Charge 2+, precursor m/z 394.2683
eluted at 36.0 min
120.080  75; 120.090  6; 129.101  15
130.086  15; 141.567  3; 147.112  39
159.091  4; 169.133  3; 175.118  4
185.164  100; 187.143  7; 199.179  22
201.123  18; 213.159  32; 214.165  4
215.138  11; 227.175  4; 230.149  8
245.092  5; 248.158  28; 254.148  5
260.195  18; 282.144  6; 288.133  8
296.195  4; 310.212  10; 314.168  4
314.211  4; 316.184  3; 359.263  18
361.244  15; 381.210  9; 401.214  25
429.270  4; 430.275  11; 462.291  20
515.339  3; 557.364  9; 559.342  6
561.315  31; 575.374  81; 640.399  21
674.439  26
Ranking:
- LVLTLTK [50%]
- LVLTITK [50%]
Peak assignments for the leading candidate: 147.112: y1 | 248.158: y2 | 361.244: y3 | 462.291: y4 | 575.374: y5 | 674.439: y6 | 213.159: b2 | 129.101: y1-18 | 130.086: y1-17 | 230.149: y2-18 | 557.364: y5-18 | 185.164: a2 | 187.143: int LT-28 | 215.138: int LT | 316.184: int TLT | 429.270: int LTLT

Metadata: The sample was obtained from Caenorhabditis elegans. Experimental condition: material: embryos; treatment: heat stress (26 °C); extract: GFP-Trap immunoprecipitation. For digestion, trypsin was used. Tandem mass spectra were obtained on Orbitrap Exploris 480 by means of HCD fragmentation.